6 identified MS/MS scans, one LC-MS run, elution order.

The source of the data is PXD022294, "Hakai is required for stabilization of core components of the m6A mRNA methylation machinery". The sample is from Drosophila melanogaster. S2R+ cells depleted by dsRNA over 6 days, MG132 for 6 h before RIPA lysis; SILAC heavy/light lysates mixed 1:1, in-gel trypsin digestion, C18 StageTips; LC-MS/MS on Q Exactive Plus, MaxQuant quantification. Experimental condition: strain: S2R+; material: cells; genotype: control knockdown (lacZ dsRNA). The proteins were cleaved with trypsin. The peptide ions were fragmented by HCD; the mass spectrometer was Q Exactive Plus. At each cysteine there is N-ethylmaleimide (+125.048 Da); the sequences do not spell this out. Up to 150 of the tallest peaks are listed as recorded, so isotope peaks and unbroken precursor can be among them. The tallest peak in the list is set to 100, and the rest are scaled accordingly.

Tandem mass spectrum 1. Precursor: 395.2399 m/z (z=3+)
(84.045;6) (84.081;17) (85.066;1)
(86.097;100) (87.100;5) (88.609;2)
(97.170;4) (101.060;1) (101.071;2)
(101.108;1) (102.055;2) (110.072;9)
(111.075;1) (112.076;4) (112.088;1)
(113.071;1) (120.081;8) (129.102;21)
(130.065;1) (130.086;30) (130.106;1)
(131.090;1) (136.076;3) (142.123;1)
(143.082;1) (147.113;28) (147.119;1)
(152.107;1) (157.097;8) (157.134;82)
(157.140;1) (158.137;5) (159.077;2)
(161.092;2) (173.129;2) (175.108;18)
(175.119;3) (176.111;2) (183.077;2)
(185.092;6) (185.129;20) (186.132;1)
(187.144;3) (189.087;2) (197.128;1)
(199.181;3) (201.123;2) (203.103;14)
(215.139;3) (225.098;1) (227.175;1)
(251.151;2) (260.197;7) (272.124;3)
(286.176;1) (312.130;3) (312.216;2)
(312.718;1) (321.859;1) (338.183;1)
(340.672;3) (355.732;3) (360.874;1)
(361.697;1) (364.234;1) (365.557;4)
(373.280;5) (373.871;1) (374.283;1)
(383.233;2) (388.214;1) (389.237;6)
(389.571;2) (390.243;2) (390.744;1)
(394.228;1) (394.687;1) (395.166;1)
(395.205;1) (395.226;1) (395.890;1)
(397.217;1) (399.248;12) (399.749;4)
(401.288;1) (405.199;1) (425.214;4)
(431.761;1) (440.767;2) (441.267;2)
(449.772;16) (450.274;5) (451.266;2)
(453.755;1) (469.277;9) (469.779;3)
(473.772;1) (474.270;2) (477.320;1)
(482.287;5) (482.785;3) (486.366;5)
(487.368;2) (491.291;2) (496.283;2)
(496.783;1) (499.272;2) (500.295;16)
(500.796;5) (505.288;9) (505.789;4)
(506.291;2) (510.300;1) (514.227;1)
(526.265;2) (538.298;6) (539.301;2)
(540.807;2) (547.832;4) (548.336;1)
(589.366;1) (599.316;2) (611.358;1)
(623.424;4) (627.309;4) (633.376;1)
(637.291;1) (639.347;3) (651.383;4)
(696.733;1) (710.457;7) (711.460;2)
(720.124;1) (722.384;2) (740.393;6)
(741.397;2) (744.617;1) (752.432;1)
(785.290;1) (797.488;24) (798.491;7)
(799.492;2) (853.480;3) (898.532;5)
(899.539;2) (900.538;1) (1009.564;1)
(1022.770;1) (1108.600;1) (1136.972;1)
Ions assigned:
y1 +K	147.113
y2 +I	260.197
y3 +L	373.280
y3^2+	187.144
y4 +L	486.366
y5 +H	623.424
y5^2+	312.216
y6 +S	710.457
y6^2+	355.732
y7 +S	797.488
y7^2+	399.248
y8 +T	898.532
y8^2+	449.772
y9^2+ +T	500.295
b2 +AL	185.129
b3 +T	286.176
y1-18	129.102
y1-17	130.086
y8-18^2+	440.767
y9-18^2+	491.291
y10-18^2+	547.832
b7-18^2+	340.672
b8-18^2+	397.217
b9-18^2+	453.755
b10-18^2+	510.300
a2	157.134
parent-18^3+	389.237
TS-28 internal	161.092
TT-28 internal	175.108
TT-18 internal	185.092
TS internal	189.087
LT-18 internal	197.128
LL-28 internal	199.181
TT internal	203.103
LT internal	215.139
SH internal	225.098
LL internal	227.175
HL internal	251.151
SSH internal	312.130
SHL internal	338.183
HLL internal	364.234
SSHL internal	425.214
SHLL internal	451.266
HLLI internal	477.320
imm. K-17	84.081
imm. L/I	86.097
imm. K	101.108
imm. H	110.072
imm. L/I M+1	87.100
imm. H M+1	111.075
y1-18 M+1	130.106
y1-17 M+1	131.090
a2 M+1	158.137
TT-28 internal M+1	176.111
b2 M+1	186.132
y5^2+ M+1	312.718
y3 M+1	374.283
parent-18^3+ M+1	389.571
y7^2+ M+1	399.749
y8-18^2+ M+1	441.267
y8^2+ M+1	450.274
y4 M+1	487.368
y9^2+ M+1	500.796
y10-18^2+ M+1	548.336
y6 M+1	711.460
y7 M+1	798.491
y7 M+2	799.492
y8 M+1	899.539
y8 M+2	900.538
Matches:
1. ALTTSSHLLIK	high

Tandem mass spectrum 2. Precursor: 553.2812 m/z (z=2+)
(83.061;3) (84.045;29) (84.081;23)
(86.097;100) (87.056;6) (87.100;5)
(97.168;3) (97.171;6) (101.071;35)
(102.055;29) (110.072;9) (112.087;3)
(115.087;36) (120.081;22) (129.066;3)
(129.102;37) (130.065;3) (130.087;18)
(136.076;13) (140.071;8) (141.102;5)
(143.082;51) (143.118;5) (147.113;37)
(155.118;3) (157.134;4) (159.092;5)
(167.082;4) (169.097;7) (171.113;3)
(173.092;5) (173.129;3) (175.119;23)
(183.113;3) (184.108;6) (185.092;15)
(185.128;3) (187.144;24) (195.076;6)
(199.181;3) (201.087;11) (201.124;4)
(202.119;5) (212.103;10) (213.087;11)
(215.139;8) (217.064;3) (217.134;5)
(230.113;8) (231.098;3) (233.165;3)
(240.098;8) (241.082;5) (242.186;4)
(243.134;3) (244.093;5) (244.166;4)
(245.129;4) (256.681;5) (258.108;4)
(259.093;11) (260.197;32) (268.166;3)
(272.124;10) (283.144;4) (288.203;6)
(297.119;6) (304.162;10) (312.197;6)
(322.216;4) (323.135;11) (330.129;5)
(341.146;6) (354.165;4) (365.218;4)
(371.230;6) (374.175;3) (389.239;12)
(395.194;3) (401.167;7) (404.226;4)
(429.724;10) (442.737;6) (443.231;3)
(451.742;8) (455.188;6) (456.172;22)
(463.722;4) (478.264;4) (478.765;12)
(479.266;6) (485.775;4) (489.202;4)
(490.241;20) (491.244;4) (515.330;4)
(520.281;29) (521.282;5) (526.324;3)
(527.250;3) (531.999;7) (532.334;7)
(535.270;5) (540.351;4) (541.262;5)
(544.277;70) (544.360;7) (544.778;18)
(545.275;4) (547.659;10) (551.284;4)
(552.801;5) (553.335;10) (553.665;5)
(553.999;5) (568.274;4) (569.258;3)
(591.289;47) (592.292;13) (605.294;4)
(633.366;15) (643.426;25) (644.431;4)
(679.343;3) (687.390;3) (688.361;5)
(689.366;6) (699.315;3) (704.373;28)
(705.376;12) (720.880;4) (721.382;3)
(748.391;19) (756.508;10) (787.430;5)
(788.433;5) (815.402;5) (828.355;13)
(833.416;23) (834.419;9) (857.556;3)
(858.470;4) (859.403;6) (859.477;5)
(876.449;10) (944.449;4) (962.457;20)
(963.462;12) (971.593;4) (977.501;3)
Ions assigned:
y1 +K	147.113
y2 +L	260.197
y3 +E	389.239
y4 +M	520.281
y5 +I	633.366
y6 +D	748.391
y7 +Q	876.449
y8 +T	977.501
b2 +QT	230.113
y1-18	129.102
y1-17	130.087
y2-18	242.186
y3-18	371.230
y7-18^2+	429.724
b2-18	212.103
b2-17	213.087
b3-17	341.146
b4-18	455.188
b4-17	456.172
b5-18	568.274
b5-17	569.258
b6-18	699.315
b7-18	828.355
a1	101.071
a2	202.119
parent-18^2+	544.277
IME internal	374.175
DIME internal	489.202
imm. E-18	84.045
imm. K-17	84.081
imm. L/I	86.097
imm. E	102.055
imm. L/I M+1	87.100
y4 M+1	521.282
parent-18^2+ M+1	544.778
parent-18^2+ M+2	545.275
Matches:
1. QTQDIMELK	high
Another precursor seems to contribute: M[Oxidation]VKETIEQQADAFK, charge 3, m/z 551.94; its peaks: y3 365.218, y5 551.284, b5 605.294, y6 679.343

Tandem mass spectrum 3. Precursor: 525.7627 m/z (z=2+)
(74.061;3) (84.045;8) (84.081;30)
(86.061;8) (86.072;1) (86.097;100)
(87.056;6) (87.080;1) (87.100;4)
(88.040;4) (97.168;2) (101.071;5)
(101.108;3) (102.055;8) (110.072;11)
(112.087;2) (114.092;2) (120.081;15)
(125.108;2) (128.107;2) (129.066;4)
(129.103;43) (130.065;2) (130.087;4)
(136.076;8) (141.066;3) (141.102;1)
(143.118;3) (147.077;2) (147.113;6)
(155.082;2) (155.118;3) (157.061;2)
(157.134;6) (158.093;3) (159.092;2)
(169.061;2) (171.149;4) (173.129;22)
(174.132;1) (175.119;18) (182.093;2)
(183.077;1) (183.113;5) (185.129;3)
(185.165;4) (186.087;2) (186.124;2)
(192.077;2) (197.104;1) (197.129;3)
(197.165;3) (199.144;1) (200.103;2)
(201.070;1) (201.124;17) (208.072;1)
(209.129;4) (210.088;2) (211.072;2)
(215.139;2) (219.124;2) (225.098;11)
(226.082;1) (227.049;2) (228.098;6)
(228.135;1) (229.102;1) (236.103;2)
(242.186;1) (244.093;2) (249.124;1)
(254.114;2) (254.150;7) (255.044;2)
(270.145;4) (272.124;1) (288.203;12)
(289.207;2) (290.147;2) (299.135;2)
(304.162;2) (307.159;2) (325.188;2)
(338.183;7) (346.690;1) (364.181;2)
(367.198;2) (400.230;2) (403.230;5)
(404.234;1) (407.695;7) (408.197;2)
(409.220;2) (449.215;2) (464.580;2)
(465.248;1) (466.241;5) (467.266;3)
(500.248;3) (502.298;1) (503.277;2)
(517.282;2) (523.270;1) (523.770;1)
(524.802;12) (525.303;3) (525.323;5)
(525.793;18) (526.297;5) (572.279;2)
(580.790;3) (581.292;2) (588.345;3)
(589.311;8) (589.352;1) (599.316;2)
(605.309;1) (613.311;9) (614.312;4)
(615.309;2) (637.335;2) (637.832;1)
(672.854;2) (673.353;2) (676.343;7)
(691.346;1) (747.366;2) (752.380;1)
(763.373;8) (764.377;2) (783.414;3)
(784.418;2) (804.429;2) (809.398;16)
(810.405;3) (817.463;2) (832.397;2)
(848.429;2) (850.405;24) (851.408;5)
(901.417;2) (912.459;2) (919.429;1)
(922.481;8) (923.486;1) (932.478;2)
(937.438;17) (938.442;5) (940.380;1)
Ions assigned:
y1 +R	175.119
y2 +D	290.147
y3 +L	403.230
y4 +W	589.311
y5 +S	676.343
y6 +S	763.373
y7 +S	850.405
y8 +S	937.438
b2 +LS	201.124
y1-17	158.093
y4-17	572.279
y7-18	832.397
y8-18	919.429
b2-18	183.113
b3-18	270.145
a2	173.129
imm. L/I	86.097
imm. D	88.040
imm. R-17	112.087
imm. W	159.092
imm. L/I M+1	87.100
a2 M+1	174.132
y3 M+1	404.234
y6 M+1	764.377
y7 M+1	851.408
y8 M+1	938.442
Matches:
1. LSSSSWLDR	high
Another precursor seems to contribute: KIGFEAVMR, charge 2, m/z 525.79; its peaks: b2 242.186, y5 605.309, y6 752.380, y7 809.398, y8 922.481

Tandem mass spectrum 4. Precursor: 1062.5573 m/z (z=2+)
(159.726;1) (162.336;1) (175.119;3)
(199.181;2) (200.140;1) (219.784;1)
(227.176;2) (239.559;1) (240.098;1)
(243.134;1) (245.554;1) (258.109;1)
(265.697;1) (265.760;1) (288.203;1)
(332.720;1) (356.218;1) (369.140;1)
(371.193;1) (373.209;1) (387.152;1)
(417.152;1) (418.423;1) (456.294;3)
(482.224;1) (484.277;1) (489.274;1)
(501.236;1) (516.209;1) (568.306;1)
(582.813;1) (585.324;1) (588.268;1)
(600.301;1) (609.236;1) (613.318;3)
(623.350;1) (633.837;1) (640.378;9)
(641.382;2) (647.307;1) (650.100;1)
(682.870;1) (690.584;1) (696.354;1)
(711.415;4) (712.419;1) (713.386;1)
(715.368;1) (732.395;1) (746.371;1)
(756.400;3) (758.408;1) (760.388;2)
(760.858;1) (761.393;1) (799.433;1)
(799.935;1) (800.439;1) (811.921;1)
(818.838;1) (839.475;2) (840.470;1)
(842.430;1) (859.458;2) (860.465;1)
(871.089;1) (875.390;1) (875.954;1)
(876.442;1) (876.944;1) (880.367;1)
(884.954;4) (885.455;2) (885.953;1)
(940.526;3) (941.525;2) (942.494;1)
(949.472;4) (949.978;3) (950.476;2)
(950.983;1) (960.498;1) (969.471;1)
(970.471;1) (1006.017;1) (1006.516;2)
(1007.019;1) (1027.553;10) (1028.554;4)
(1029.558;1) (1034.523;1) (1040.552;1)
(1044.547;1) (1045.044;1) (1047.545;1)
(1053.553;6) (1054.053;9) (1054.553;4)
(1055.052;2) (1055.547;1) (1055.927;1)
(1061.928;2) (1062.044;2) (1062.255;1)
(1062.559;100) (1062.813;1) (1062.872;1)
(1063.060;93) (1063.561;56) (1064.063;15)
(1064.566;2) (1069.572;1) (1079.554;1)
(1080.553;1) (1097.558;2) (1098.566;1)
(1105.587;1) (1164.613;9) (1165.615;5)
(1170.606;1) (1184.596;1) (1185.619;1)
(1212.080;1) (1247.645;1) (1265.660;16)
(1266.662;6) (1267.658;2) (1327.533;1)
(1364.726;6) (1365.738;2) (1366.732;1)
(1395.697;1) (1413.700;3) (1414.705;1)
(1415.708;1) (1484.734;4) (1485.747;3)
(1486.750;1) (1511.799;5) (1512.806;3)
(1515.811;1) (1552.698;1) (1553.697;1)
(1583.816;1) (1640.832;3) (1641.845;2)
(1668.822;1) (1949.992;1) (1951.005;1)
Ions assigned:
y1 +R	175.119
y2 +L	288.203
y4 +PA	456.294
y6 +PS	640.378
y7 +A	711.415
y8 +Q	839.475
y9 +T	940.526
y10 +S	1027.553
y11 +H	1164.613
y11^2+	582.813
y12 +T	1265.660
y13 +V	1364.726
y13^2+	682.870
y14 +F	1511.799
y14^2+	756.400
y15 +E	1640.832
y16^2+ +Q	884.954
y17^2+ +E	949.472
y18^2+ +L	1006.017
b2 +LL	227.176
b3 +E	356.218
b4 +Q	484.277
b5 +E	613.318
b6 +F	760.388
b7 +V	859.458
b8 +T	960.498
b9 +H	1097.558
b10 +S	1184.596
b12 +TQ	1413.700
b13 +A	1484.734
b15 +PS	1668.822
b18 +PAL	1949.992
y6-17	623.350
y12-18	1247.645
y15-18^2+	811.921
y16-18^2+	875.954
y16-17^2+	876.442
b7-17	842.430
b8-18	942.494
b9-18	1079.554
b12-18	1395.697
a2	199.181
a5	585.324
a6	732.395
a9	1069.572
parent-18^2+	1053.553
parent-17^2+	1054.053
parent^2+	1062.559
EQ-18 internal	240.098
LE internal	243.134
EQ internal	258.109
EQE-18 internal	369.140
LEQ internal	371.193
EQE internal	387.152
y6 M+1	641.382
y7 M+1	712.419
b6 M+1	761.393
b7 M+1	860.465
y16-17^2+ M+1	876.944
y16^2+ M+1	885.455
y16^2+ M+2	885.953
y9 M+1	941.525
y17^2+ M+1	949.978
y17^2+ M+2	950.476
y17^2+ M+3	950.983
y18^2+ M+1	1006.516
y18^2+ M+2	1007.019
y10 M+1	1028.554
y10 M+2	1029.558
parent-17^2+ M+1	1054.553
parent-17^2+ M+2	1055.052
parent-17^2+ M+3	1055.547
parent^2+ M+1	1063.060
parent^2+ M+2	1063.561
parent^2+ M+3	1064.063
b9-18 M+1	1080.553
b9 M+1	1098.566
y11 M+1	1165.615
y12 M+1	1266.662
y12 M+2	1267.658
y13 M+1	1365.738
y13 M+2	1366.732
b12 M+1	1414.705
b12 M+2	1415.708
b13 M+1	1485.747
b13 M+2	1486.750
y14 M+1	1512.806
y15 M+1	1641.845
b18 M+1	1951.005
Matches:
1. LLEQEFVTHSTQAPSPALR	high

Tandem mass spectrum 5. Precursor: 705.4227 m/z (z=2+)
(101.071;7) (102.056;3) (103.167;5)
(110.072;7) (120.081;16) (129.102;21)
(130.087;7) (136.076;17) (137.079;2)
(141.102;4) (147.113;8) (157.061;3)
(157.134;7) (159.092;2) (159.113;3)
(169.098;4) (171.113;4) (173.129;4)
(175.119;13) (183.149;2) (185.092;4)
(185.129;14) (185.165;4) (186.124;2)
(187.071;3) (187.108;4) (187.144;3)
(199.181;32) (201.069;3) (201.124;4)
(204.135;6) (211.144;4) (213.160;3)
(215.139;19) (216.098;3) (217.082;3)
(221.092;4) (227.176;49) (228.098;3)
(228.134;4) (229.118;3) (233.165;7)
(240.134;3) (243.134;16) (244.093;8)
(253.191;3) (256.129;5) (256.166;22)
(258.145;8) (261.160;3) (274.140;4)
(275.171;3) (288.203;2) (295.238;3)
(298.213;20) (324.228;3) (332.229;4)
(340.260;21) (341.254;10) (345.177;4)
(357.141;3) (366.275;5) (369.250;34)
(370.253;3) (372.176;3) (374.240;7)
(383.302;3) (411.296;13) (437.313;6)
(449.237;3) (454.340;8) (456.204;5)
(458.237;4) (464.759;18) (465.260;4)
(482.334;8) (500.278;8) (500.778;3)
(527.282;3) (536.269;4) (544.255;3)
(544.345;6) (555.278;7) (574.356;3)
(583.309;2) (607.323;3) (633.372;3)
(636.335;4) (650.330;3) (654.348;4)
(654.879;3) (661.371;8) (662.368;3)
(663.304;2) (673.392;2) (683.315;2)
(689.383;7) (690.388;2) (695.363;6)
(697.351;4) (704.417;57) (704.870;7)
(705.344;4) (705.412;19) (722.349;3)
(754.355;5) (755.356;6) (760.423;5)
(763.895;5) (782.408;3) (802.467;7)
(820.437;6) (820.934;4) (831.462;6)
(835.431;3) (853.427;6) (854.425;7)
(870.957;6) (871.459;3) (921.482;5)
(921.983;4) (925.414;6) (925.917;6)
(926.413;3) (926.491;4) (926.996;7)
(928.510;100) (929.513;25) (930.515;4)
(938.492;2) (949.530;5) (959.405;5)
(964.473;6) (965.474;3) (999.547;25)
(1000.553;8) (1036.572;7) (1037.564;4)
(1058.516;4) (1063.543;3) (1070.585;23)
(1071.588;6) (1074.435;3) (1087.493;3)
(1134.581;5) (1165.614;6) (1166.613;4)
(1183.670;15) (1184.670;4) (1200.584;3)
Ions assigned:
y1 +K	147.113
y2 +Q	275.171
y3 +V	374.240
y5 +GI	544.345
y6 +E	673.392
y7 +S	760.423
y8 +A	831.462
y9 +P	928.510
y9^2+	464.759
y10 +A	999.547
y10^2+	500.278
y11 +A	1070.585
y12 +L	1183.670
b2 +LL	227.176
b3 +L	340.260
b4 +A	411.296
b5 +A	482.334
y1-18	129.102
y1-17	130.087
y2-17	258.145
y11-17^2+	527.282
a2	199.181
a4	383.302
a5	454.340
AP-28 internal	141.102
LA-28 internal	157.134
AP internal	169.098
GI internal	171.113
LA internal	185.129
IV-28 internal	185.165
EG internal	187.071
IV internal	213.160
SE internal	217.082
VQ internal	228.134
AAP internal	240.134
PAS internal	256.129
LAA internal	256.166
LLA internal	298.213
LLAA internal	369.250
PASEGI internal	555.278
imm. Q	101.071
imm. E	102.056
LLAA internal M+1	370.253
y9^2+ M+1	465.260
y10^2+ M+1	500.778
y9 M+1	929.513
y9 M+2	930.515
y10 M+1	1000.553
y11 M+1	1071.588
y12 M+1	1184.670
Matches:
1. LLLAAPASEGIVQK	high

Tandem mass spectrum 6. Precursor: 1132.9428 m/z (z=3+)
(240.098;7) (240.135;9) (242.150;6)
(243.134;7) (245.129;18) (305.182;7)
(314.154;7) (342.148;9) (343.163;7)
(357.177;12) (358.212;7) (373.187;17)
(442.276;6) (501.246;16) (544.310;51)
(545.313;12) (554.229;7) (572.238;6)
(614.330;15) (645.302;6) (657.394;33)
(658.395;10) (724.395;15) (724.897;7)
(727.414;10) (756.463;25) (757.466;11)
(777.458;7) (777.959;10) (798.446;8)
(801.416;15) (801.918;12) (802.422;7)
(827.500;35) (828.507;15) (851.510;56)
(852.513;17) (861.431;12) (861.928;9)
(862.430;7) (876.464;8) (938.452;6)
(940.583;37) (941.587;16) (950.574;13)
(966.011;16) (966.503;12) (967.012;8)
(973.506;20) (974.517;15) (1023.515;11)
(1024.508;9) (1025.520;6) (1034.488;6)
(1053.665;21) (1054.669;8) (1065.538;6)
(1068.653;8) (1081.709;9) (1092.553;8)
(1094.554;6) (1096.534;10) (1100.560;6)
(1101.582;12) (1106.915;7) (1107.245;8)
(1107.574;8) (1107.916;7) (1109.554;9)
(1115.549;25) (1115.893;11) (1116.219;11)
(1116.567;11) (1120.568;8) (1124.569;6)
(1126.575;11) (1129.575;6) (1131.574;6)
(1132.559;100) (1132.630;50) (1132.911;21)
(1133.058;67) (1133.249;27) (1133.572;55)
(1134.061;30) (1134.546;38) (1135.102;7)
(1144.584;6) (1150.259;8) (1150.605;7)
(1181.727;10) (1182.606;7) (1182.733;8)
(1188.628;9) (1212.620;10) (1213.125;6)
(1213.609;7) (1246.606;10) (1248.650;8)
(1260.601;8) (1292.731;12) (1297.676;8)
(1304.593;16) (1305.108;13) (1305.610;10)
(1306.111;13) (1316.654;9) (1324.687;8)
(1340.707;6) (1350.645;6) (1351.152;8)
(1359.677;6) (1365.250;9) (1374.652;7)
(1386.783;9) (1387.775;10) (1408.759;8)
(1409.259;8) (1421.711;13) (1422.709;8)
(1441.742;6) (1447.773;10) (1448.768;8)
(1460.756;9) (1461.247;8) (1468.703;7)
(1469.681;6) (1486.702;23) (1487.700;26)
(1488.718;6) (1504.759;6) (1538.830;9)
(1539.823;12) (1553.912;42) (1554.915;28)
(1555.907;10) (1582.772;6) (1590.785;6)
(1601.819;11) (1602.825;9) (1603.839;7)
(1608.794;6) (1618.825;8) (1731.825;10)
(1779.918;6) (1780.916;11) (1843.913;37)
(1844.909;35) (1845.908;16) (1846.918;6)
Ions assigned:
y3 +SAK	305.182
y6 +PAA	544.310
y7 +L	657.394
y8 +V	756.463
y9 +A	827.500
y10 +L	940.583
y11 +L	1053.665
y12 +Q	1181.727
y15 +PFQ	1553.912
y15^2+	777.458
b3 +NIE	357.177
b13	1486.702
b16 +PFL	1843.913
y4-18	358.212
b13-64	1422.709
b13-18	1468.703
b13-17	1469.681
b16-64	1779.918
PAA internal	240.135
PFQ internal	373.187
PFQQ internal	501.246
PFQQL internal	614.330
PFQQLL internal	727.414
y6 M+1	545.313
y7 M+1	658.395
y8 M+1	757.466
y15^2+ M+1	777.959
y9 M+1	828.507
y10 M+1	941.587
y11 M+1	1054.669
y12 M+1	1182.733
b13 M+1	1487.700
y15 M+1	1554.915
y15 M+2	1555.907
b16-64 M+1	1780.916
b16 M+1	1844.909
b16 M+2	1845.908
b16 M+3	1846.918
Matches:
1. NIEQVEIAFHM[Oxidation]GTPFLPFQQLLAVLPAASAK	fairly high